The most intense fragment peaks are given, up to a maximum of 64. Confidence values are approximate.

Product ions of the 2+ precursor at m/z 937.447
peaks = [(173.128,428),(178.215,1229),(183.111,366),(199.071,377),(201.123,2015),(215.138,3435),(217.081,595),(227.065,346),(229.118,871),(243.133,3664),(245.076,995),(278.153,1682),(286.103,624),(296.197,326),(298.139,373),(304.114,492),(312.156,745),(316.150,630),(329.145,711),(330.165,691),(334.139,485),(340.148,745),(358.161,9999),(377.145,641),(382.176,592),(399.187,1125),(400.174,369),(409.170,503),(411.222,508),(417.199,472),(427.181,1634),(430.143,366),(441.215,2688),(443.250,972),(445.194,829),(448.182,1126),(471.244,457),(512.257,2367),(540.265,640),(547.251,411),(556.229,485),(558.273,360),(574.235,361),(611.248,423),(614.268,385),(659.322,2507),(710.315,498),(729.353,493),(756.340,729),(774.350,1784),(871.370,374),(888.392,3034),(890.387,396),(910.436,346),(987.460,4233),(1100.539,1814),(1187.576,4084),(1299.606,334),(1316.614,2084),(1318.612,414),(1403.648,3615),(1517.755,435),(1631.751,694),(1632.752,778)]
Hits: {"LEDLSESIVNDFAYMK": 0.99}
Theoretical neutral mass: 1872.8815 Da; Bond coverage: 13 of 15; Protein: Transmembrane emp24 domain-containing protein 10 (TMED10, P49755); Order taken from the database: L1-E2, M15-K16
Peaks accounted for: 173.128: internal-LS-28 | 183.111: internal-LS-18 | 199.071: internal-SE-18 | 201.123: internal-LS | 215.138: a2 | 217.081: internal-SE | 227.065: internal-ED-18 | 229.118: internal-DL | 243.133: b2 | 245.076: internal-ED | 278.153: y2 | 286.103: internal-SES-18 | 298.139: internal-DLS-18 | 304.114: internal-SES | 316.150: internal-DLS | 329.145: internal-VND | 330.165: a3 | 334.139: internal-DFA | 340.148: b3-18 | 358.161: b3 | 377.145: internal-NDF | 382.176: internal-FAY | 417.199: internal-LSES | 441.215: y3 | 443.250: a4 | 445.194: internal-EDLS | 448.182: internal-NDFA | 471.244: b4 | 512.257: y4 | 540.265: b5-18 | 558.273: b5 | 659.322: y5 | 756.340: b7-18 | 774.350: b7 | 871.370: y7-17 | 888.392: y7 | 987.460: y8 | 1100.539: b10 | 1187.576: y10 | 1316.614: y11 | 1403.648: y12 | 1631.751: y14 | 1632.752: y14 13C

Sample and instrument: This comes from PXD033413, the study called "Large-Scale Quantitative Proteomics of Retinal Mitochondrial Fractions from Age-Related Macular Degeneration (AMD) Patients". Organism: Homo sapiens. Recorded for this sample: material: retinal pigment epithelium, organelle-enriched fraction; clinical group: early AMD (Minnesota Grading System stage 2). Digest: trypsin. What were the spectra measured on? Orbitrap Fusion Lumos.